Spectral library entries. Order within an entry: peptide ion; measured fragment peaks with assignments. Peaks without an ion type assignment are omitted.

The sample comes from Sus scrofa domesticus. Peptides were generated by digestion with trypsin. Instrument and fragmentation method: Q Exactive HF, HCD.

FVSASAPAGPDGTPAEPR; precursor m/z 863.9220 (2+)
120.081	27	imm(F)
169.097	7	internal AP
219.149	20	a2
247.143	18	b2
272.171	41	y2
316.164	8	b3-H2O
334.174	8	b3
387.203	8	b4-H2O
569.301	20	y5
582.786	18	y12²⁺
727.369	36	y7
939.448	16	y9
996.473	22	y10
1067.499	10	y11
1164.560	100	y12
1235.582	11	y13
1322.635	11	y14
Estimated confidence: near certain

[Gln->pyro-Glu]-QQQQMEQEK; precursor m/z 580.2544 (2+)
101.071	53	imm(Q)
102.056	34	imm(E)
129.103	100	y1-H2O
130.087	46	y1-NH3
147.113	56	y1
212.103	29	a2
240.098	98	b2
257.126	29	internal QQ
258.145	57	y2-H2O
276.156	45	y2
368.156	25	b3
386.207	32	y3-H2O
387.185	48	y3-NH3
404.213	26	y3
496.210	23	b4
533.258	34	y4
664.295	71	y5
775.331	43	y6-NH3
Estimated confidence: near certain